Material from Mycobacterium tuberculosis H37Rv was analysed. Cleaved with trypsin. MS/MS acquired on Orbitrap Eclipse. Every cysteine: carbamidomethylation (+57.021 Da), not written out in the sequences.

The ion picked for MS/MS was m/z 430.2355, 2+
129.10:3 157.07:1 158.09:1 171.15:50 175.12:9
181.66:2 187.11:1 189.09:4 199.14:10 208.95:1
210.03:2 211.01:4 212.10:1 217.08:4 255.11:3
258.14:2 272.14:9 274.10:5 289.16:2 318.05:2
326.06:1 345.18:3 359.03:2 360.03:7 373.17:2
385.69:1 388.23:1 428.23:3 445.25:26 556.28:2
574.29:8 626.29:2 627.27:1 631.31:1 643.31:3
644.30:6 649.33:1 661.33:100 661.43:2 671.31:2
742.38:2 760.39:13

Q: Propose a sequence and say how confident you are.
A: VVSEGVNR
Match probability: 0.99

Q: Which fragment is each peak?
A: {"661.33": "y6", "171.15": "a2", "445.25": "y4", "760.39": "y7", "199.14": "b2", "175.12": "y1", "272.14": "y2-NH3", "574.29": "y5", "644.30": "y6-NH3", "274.10": "int. SEG", "217.08": "int. SE", "189.09": "int. SE-CO", "428.23": "y4-NH3", "643.31": "y6-H2O", "373.17": "int. VSEG", "556.28": "y5-H2O", "289.16": "y2", "742.38": "y7-H2O", "187.11": "int. VS", "388.23": "y3", "158.09": "y1-NH3"}